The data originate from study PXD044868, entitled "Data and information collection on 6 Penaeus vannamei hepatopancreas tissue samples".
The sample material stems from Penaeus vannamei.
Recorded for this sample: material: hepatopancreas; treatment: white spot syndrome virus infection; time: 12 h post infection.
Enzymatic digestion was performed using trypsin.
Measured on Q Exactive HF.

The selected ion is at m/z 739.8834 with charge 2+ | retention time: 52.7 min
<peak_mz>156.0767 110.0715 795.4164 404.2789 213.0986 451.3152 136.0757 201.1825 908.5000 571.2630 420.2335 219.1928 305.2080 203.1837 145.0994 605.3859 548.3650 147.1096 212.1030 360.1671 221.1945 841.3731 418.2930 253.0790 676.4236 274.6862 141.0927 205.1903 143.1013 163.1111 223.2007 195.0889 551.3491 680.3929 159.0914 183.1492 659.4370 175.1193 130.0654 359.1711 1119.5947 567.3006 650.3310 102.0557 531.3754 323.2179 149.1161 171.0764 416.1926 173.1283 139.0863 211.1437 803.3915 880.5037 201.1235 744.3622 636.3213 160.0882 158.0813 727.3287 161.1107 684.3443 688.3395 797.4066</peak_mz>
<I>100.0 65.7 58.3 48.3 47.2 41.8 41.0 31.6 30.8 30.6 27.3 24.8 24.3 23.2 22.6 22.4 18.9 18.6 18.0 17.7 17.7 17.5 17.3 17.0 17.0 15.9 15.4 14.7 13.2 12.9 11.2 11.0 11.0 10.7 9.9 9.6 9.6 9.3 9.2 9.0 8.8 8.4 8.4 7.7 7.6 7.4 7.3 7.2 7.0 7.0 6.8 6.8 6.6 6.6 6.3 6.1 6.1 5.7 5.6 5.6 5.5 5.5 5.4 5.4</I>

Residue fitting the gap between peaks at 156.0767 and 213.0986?
The spacing comes out at 57.0219. That corresponds to glycine (G), residue mass 57.0215.

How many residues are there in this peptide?
It contains 10 residues.

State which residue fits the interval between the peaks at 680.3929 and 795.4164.
Difference 115.0235, in line with aspartate (D) (residue mass 115.0269).

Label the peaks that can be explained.
156.0767 = y1+ +H; 213.0986 = y2+ +G; 360.1671 = y3+ +F; 571.2630 = y5+ +PN; 684.3443 = y6+ +L; 404.2789 = b1+ +[iTRAQ8plex]-V; 551.3491 = b2+ +F; 680.3929 = b3+ +E; 795.4164 = b4+ +D; 908.5000 = b5+ +L; 1119.5947 = b7+ +PN; 195.0889 = y2-H2O+; 880.5037 = a5+; 359.1711 = internal-PNF; 416.1926 = internal-PNFG; 102.0557 = Imm-E; 110.0715 = Imm-H

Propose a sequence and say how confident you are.
[iTRAQ8plex]-VFEDLPNFGH (near certain)

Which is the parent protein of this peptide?
Hemocyanin subunit L2 (C7M84_018733, A0A423SGU8), residues 1313 to 1322 (other genes whose proteins hold it: 14).

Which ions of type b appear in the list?
b1, b2, b3, b4, b5 and b7.